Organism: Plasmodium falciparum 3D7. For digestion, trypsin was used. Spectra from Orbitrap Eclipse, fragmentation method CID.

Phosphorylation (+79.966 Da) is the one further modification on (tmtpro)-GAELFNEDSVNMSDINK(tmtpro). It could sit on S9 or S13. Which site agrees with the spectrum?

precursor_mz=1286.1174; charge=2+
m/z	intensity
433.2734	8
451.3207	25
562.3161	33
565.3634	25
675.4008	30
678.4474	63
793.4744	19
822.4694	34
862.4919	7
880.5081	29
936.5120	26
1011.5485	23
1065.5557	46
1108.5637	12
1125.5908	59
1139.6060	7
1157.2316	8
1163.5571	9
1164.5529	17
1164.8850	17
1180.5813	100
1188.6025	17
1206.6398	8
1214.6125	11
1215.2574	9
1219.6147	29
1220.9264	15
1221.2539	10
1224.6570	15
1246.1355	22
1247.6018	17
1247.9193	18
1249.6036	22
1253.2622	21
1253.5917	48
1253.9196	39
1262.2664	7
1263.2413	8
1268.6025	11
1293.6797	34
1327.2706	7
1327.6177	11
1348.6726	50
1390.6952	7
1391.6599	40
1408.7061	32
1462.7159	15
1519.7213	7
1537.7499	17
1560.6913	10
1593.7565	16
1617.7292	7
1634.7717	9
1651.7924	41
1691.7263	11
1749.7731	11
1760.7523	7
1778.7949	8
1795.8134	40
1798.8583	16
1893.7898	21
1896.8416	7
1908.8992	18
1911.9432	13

It is S9, and not S13, that fits y5 at 880.5081, y6 at 1011.5485 and y7 at 1125.5908. The modified site is S9, giving (tmtpro)-GAELFNEDS(ph)VNMSDINK(tmtpro).

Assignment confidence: firm, 99%
Peak labels:
- b8, 1180.5813
- y3, 678.4474
- y7, 1125.5908
- b10-H3PO4, 1348.6726
- b7, 1065.5557
- y12-H3PO4, 1651.7924
- y9, 1391.6599
- b14-H3PO4, 1795.8134
- y9-H3PO4, 1293.6797
- b5, 822.4694
- b3, 562.3161
- y10-H3PO4, 1408.7061
- b4, 675.4008
- y5, 880.5081
- b6, 936.5120
- y1, 451.3207
- y2, 565.3634
- y6, 1011.5485
- b9-H3PO4, 1249.6036
- b14, 1893.7898
- y4, 793.4744
- b15-H3PO4, 1908.8992
- y11-H3PO4, 1537.7499
- y13-H3PO4, 1798.8583
- b12-H3PO4, 1593.7565
- b11-H3PO4, 1462.7159
- y8, 1224.6570
- y14-H3PO4, 1911.9432
- y7-NH3, 1108.5637
- b12, 1691.7263
- y12, 1749.7731
- b11, 1560.6913
- b8-NH3, 1163.5571
- y8-H2O, 1206.6398
- b2, 433.2734
- b13-H2O, 1760.7523
- y13, 1896.8416
- y11-H2O, 1617.7292
- y5-H2O, 862.4919